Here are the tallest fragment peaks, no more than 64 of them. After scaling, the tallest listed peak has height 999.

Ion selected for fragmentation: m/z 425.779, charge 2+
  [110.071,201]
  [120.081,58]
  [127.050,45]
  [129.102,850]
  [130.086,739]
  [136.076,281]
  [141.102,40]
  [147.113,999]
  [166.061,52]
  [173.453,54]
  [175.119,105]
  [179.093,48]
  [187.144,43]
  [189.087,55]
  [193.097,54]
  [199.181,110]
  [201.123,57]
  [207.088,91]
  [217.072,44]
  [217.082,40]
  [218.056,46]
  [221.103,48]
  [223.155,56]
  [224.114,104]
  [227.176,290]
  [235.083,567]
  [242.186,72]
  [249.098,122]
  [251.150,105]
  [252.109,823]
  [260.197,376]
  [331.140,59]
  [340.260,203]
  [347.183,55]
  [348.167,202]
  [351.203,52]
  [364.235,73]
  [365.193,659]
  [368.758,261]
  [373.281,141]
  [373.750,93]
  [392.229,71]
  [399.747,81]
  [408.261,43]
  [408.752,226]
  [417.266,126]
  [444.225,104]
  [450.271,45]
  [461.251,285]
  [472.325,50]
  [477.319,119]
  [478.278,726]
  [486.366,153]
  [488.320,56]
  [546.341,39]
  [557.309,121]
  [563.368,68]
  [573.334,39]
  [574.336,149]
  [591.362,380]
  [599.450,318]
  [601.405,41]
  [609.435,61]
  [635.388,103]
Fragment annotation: {"147.113": "y1", "260.197": "y2", "373.281": "y3", "486.366": "y4", "599.450": "y5", "368.758": "y6++", "252.109": "b2", "365.193": "b3", "478.278": "b4", "591.362": "b5", "129.102": "y1-H2O", "130.086": "y1-NH3", "242.186": "y2-H2O", "235.083": "b2-NH3", "347.183": "b3-H2O", "348.167": "b3-NH3", "461.251": "b4-NH3", "574.336": "b5-NH3", "224.114": "a2", "563.368": "a5", "417.266": "p-NH3++", "199.181": "int. LL-CO", "223.155": "int. HL-CO", "227.176": "int. LL", "251.150": "int. HL", "340.260": "int. LLL", "364.235": "int. HLL", "477.319": "int. HLLL", "110.071": "H immonium"}
Best hit: NHLLLLK
P(correct): 0.99
Mods: none; Molecular formula: C40H71N11O9; Calculated monoisotopic mass: 849.5436 Da; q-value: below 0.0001; Source protein: CRISPR-associated protein (SMUL_1141, A0AA86AMB6); Location: 361-367; Neutral mass: 849.543 Da

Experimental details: The study covers Sulfurospirillum multivorans and Sulfurospirillum cavolei NBRC 109482. Recorded for this sample: material: cells; extract: crude extract, short SDS gel cleanup. The peptides result from digestion with trypsin. Mass spectrometer Orbitrap Fusion, fragmentation HCD.